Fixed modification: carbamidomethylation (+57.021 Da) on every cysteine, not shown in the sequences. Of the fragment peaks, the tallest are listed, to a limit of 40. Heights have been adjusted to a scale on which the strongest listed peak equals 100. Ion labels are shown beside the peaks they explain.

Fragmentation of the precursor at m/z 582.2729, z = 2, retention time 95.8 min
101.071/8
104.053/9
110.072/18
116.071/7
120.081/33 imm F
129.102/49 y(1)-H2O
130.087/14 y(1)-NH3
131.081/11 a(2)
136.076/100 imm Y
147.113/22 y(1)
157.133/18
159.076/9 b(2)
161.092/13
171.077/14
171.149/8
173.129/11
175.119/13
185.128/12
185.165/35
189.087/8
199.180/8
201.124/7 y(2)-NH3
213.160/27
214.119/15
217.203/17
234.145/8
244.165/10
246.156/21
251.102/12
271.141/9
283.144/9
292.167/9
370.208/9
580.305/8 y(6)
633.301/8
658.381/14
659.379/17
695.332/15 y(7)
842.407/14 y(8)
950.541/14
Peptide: GTYFDGTGFAK (prob. 99%)
Chemical formula: C54H74N12O17; Calculated monoisotopic mass: 1162.5295 Da; Precursor mass error: +1.5 ppm; Intensity explained: 42%; Protein: Laminin subunit alpha-2 (LAMA2, P24043); Residues: 2941-2951; Precursor neutral mass: 1162.531 Da

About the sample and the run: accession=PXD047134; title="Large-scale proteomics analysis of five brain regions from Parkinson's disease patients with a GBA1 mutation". The analysed material came from Homo sapiens. Conditions of this sample: material: brain tissue; clinical group: control. Digestion of the proteins employed trypsin. Instrument = Q Exactive HF; fragmentation = HCD.